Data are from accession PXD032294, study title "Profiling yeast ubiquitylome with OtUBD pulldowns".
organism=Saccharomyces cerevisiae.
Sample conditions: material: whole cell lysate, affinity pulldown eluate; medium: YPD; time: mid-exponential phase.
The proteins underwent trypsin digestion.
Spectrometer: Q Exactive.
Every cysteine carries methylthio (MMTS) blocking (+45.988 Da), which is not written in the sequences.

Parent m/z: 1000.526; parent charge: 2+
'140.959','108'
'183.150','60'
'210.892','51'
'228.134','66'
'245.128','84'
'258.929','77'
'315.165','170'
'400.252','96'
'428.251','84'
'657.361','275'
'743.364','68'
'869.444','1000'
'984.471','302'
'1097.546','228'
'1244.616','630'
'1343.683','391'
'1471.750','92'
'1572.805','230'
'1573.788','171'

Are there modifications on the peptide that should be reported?
No, none.

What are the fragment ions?
* 869.444 = y8
* 1244.616 = y11
* 1343.683 = b12
* 984.471 = y9
* 657.361 = b6
* 1572.805 = y14
* 1097.546 = y10
* 315.165 = b3
* 400.252 = a4
* 1471.750 = y13
* 428.251 = b4
* 228.134 = int NI

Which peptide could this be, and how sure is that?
{"ISNITQVFIDPDASNPIR": 0.99}

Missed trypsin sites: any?
Missed sites: 0.

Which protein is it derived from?
Very long-chain fatty acid transport protein (FAT1, P38225), residues 182 to 199.

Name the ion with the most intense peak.
m/z 869.444 is y8: the last 8 residues (PDASNPIR), charge 1+.